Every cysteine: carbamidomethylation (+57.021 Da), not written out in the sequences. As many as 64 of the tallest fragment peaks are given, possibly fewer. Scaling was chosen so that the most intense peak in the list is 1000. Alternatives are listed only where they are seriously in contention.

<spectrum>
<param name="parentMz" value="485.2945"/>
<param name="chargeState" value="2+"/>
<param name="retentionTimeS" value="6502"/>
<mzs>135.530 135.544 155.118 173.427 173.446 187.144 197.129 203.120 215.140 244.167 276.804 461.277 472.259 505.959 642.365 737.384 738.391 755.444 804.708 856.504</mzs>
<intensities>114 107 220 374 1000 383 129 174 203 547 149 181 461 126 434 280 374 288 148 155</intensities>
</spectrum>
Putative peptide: LTLGLPMPK
Posterior probability: 99%
Modifications: none
Explained intensity: 44%
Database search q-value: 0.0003
Source protein: Jhy protein (Jhy, E9Q793)
Protein's organism: Mus musculus
Observed mass: 968.574 Da
Peak annotations:
- 187.144: a2
- 197.129: b2-H2O
- 215.140: b2
- 244.167: y2
- 472.259: y4
- 642.365: y6
- 755.444: y7
- 856.504: y8

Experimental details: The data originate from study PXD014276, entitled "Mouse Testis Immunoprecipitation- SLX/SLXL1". Taxon: Mus musculus. Immunoprecipitation of SLX/SLXL1 from mouse testis lysate followed by mass spectrometry. Testes from wild type, Slx knockout, Slxl1 knockout and double knockout males were compared to identify interacting proteins. The sample: material: testis lysate; treatment: SLX/SLXL1 antibody immunoprecipitation. The enzyme used for digestion was trypsin. Which fragmentation method? HCD.